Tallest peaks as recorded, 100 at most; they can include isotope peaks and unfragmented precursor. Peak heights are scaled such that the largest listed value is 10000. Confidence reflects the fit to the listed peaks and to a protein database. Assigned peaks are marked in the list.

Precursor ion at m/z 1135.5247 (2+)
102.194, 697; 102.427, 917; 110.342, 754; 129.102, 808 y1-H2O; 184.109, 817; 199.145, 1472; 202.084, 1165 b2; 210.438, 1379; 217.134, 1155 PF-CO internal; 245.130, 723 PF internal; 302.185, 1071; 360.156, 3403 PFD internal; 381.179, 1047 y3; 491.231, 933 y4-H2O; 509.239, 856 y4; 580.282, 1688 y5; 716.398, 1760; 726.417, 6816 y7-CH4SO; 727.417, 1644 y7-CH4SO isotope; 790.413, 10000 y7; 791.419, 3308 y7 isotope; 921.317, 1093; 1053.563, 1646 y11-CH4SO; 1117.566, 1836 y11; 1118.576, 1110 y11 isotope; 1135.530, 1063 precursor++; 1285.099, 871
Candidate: SNPFDM[+15.9949]GSTTVGGNVPLAQM[+15.9949]SK
Est. probability: 90%
Other candidates: nothing close
Calculated mass: 2269.0355 Da | Precursor mass error: -0.3 ppm | Matched intensity: 78% | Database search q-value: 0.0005 | Observed mass: 2269.035 Da | Residues whose order the peaks leave open: S1-N2, P3-V11, G12-V15, P16-L17, M20-K22

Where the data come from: Source organism: Phaeodactylum tricornutum. Sample conditions: strain: Pt1 CCMP2561; material: cells; time: 7 days. The proteins had been digested by trypsin. The mass spectrometer used was Q Exactive HF, with HCD as the fragmentation method.